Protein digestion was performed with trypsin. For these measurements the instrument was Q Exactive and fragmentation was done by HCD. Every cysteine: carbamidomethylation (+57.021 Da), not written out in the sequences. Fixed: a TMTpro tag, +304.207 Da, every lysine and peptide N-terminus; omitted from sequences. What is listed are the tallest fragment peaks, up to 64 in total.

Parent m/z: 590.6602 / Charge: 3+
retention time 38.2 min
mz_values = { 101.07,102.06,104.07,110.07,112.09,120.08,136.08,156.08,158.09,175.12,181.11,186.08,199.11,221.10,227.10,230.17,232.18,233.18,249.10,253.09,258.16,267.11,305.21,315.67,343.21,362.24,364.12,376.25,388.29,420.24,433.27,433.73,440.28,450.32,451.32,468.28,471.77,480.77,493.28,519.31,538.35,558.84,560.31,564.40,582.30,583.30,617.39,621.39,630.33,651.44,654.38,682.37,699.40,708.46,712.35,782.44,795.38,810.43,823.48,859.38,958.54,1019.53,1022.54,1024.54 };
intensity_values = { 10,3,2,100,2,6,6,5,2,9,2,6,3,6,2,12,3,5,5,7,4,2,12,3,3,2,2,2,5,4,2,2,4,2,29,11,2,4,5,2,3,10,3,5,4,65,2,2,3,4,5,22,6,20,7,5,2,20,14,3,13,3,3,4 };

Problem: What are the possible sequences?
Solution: {"YDVQHN(deam)GSLK": 0.99}

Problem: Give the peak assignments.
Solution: 451.32 [y1 +K]; 564.40 [y2 +L]; 651.44 [y3 +S]; 708.46 [y4 +G]; 823.48 [y5 +N(deam)]; 480.77 [y6(2+) +H]; 468.28 [b1 +Y]; 583.30 [b2 +D]; 682.37 [b3 +V]; 810.43 [b4 +Q]; 471.77 [y6-H2O(2+)]; 440.28 [a1]; 654.38 [a3]; 782.44 [a4]; 253.09 [internal HN(deam)]; 101.07 [imm. Q]; 110.07 [imm. H]; 136.08 [imm. Y]; 305.21 [cleaved tag]

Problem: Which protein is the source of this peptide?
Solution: Inositol hexakisphosphate and diphosphoinositol-pentakisphosphate kinase 2 (PPIP5K2, O43314), residues 732 to 741.

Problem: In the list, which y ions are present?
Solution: y1, y2, y3, y4, y5 and y6.

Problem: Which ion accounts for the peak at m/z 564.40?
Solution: The m/z 564.40 peak is y2, meaning the last 2 residues (LK), charge 1+.

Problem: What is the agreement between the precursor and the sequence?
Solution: theoretical_mz=590.6608; error=-1.0 ppm.